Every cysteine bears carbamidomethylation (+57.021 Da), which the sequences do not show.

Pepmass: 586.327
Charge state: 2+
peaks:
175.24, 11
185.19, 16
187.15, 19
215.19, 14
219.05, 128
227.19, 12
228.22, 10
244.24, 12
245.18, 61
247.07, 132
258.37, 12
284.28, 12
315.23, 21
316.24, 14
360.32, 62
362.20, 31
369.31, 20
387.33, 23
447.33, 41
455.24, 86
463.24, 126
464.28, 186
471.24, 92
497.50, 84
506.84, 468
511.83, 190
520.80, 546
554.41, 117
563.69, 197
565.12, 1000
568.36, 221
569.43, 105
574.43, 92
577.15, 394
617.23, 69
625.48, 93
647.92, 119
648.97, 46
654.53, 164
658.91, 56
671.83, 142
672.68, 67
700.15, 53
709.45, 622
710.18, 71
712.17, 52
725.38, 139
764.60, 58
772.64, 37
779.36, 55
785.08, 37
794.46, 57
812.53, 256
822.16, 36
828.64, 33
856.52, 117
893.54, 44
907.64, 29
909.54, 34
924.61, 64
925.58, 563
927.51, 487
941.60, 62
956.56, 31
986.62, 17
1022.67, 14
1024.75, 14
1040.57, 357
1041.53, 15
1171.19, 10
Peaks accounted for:
925.58	y10
520.80	b11^2
927.51	b10
577.15	precursor-H2O^2
1040.57	b11
812.53	y9
464.28	b10^2
654.53	y7
725.38	y8
247.07	b2
219.05	a2
463.24	y10^2
856.52	b9
360.32	b3
245.18	y2
794.46	y9-H2O
447.33	b4
909.54	b10-H2O
907.64	y10-H2O
1041.53	b11+i
227.19	y2-H2O
Suggested sequence: FVLSAGHGSALL [99%]
Modifications: none | Calculated mass: 1170.6397 Da | Explained intensity: 45% | Bond coverage: 7 of 11 | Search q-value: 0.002 | Organism: Staphylococcus aureus | Measured neutral mass: 1170.639 Da | Specificity: one end was not made by the enzyme | Residues whose order the peaks leave open: F1-V2, G6-S9

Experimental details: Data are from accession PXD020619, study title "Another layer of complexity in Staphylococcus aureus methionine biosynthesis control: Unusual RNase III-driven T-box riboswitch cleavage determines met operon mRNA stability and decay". The sample was taken from Staphylococcus aureus subsp. aureus str. Newman. Conditions of this sample: strain: Newman; material: cells; medium: chemically defined medium without methionine; treatment: methionine addition after methionine deprivation; dose: 10 mM methionine. Protein cleavage by trypsin. Expect fragment mass errors of up to 0.5 m/z.